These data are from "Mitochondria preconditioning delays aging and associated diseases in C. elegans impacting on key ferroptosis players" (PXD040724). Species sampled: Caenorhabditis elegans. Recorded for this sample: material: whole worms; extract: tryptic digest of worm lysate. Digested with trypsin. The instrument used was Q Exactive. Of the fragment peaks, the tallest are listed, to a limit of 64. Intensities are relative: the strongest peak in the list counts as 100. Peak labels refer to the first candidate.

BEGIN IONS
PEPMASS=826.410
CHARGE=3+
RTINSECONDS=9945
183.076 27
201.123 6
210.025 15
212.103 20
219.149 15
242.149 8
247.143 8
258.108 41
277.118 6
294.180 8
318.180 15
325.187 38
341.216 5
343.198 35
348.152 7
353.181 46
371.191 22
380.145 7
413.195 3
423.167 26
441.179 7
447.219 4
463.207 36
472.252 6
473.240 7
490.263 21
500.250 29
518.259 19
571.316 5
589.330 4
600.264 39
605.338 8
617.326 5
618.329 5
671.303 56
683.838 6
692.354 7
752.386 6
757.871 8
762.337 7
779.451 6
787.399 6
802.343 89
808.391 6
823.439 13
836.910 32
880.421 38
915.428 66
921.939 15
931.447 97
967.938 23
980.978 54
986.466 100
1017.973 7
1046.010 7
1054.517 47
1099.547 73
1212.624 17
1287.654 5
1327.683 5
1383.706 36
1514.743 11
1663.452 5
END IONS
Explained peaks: y3 +C(cam)QR at 463.207, y4 +H at 600.264, y5 +A at 671.303, y6 +M at 802.343, y7 +I at 915.428, y8 +A at 986.466, y9 +L at 1099.547, y10 +L at 1212.624, y12 +GN at 1383.706, y12++ at 692.354, y13 +M at 1514.743, y13++ at 757.871, y14++ +T at 808.391, y15++ +G at 836.910, y16++ +S at 880.421, b3 +EAG at 258.108, b4 +L at 371.191, b5 +F at 518.259, b6 +V at 617.326, y12-NH3++ at 683.838, y17-H2O++ at 921.939, b2-H2O at 183.076, b4-H2O at 353.181, b5-H2O at 500.250, b8-H2O at 787.399, a4 at 343.198, a5 at 490.263, a6 at 589.330, internal VT at 201.123, internal FV-CO at 219.149, internal AGL at 242.149, internal FV at 247.143, internal GLF at 318.180, internal NLL at 341.216
ID: EAGLFVTSGTMGNLLAIMAHC(cam)QR - 0.99
PTMs: carbamidomethylation on C21
Chemical formula: C105H173N31O32S3
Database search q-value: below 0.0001
Order not fixed by the main ion series: E1-G3, G12-N13, C21-R23